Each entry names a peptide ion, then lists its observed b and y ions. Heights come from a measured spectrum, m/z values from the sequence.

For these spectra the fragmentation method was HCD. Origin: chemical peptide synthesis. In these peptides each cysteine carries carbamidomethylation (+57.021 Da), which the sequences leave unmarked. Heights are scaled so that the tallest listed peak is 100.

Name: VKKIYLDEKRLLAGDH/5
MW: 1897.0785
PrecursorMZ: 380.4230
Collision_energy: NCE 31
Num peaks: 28
156.077 100 y1
164.566 1 y3^2
200.085 3 y4^2
228.171 11 b2
256.627 1 y5^2
271.104 16 y2
303.847 2 y8^3
328.125 41 y3
346.861 13 y9^3
356.266 2 b3
385.204 2 y10^3
391.219 12 y7^2
399.162 60 y4
422.898 4 y11^3
425.259 2 b10^3
430.766 2 b7^2
455.267 13 y8^2
469.350 1 b4
477.253 6 y12^3
512.246 6 y5
514.947 2 y13^3
519.788 9 y9^2
557.646 3 y14^3
577.302 18 y10^2
625.330 4 y6
632.413 1 b5
633.844 12 y11^2
715.375 6 y12^2

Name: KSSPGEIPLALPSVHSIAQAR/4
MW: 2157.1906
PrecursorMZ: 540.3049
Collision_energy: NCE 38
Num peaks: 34
175.119 10 y1
216.134 3 b2
229.124 1 b5^2
246.156 3 y2
293.645 1 b6^2
303.166 4 b3
350.187 3 b7^2
374.215 3 y3
391.717 36 y7^2
398.714 5 b8^2
400.219 1 b4
441.251 7 y8^2
445.252 19 y4
457.241 7 b5
484.767 10 y9^2
487.284 3 y14^3
533.294 100 y10^2
534.295 15 b16^3
558.336 18 y5
586.283 69 b6
589.836 15 y11^2
625.354 11 y12^2
645.368 73 y6
681.896 7 y13^2
699.367 41 b7
730.423 1 y14^2
782.427 57 y7
881.495 11 y8
909.504 4 b9
968.527 18 y9
980.541 4 b10
1065.580 88 y10
1178.664 4 y11
1249.701 6 y12

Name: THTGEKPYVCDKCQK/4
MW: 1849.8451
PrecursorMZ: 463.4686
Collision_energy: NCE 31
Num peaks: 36
147.113 9 y1
239.114 76 b2
275.171 2 y2
282.152 6 y4^2
339.666 2 y5^2
340.162 13 b3
376.190 3 b7^2
397.183 7 b4
399.851 62 y9^3
419.681 11 y6^2
435.202 17 y3
442.550 3 y10^3
457.722 4 b8^2
469.215 17 y7^2
504.571 13 y12^3
507.256 3 b9^2
526.226 26 b5
526.234 26 b13^3
538.253 54 y13^3
550.747 31 y8^2
563.297 8 y4
568.920 3 b14^3
583.940 7 y14^3
587.271 3 b10^2
599.273 100 y9^2
644.785 3 b11^2
654.321 8 b6
663.321 7 y10^2
678.324 10 y5
727.842 2 y11^2
756.353 5 y12^2
788.848 1 b13^2
838.355 23 y6
937.423 16 y7
1100.486 5 y8
1197.539 3 y9

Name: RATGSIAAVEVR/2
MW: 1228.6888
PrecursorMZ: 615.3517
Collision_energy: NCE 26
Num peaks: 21
175.119 24 y1
228.146 2 b2
274.187 100 y2
329.188 2 b7^2
329.193 2 b3
364.706 5 b8^2
386.215 3 b4
403.230 1 y3
414.240 5 b9^2
478.762 4 b10^2
573.336 1 y5
586.331 5 b6
644.373 3 y6
657.368 4 b7
728.405 8 b8
827.473 8 b9
901.510 3 y9
956.516 61 b10
1002.558 3 y10
1055.584 9 b11
1073.595 6 y11

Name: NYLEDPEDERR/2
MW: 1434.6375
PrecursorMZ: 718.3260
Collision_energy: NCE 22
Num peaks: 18
175.119 6 y1
278.114 17 b2
331.220 16 y2
391.198 17 b3
401.196 95 y6^2
458.710 12 y7^2
460.263 19 y3
520.240 6 b4
575.290 6 y4
579.773 6 y9^2
635.267 64 b5
801.385 100 y6
861.362 2 b7
916.412 3 y7
976.389 9 b8
1045.454 2 y8
1105.432 7 b9
1261.533 3 b10

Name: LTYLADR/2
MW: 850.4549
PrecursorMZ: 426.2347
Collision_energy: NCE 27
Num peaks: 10
175.119 12 y1
215.139 19 b2
290.146 3 y2
319.169 4 y5^2
361.183 27 y3
369.693 1 y6^2
378.202 2 b3
474.267 35 y4
637.330 100 y5
738.378 38 y6

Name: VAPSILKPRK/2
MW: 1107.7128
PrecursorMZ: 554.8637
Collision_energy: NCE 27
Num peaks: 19
147.113 1 y1
171.113 4 b2
268.166 1 b3
303.214 1 y2
355.198 1 b4
377.769 1 y6^2
400.267 4 y3
421.285 1 y7^2
468.282 1 b5
469.811 100 y8^2
481.811 1 b9^2
505.329 12 y9^2
528.362 4 y4
581.366 1 b6
641.446 6 y5
709.461 1 b7
754.530 2 y6
841.562 2 y7
938.615 7 y8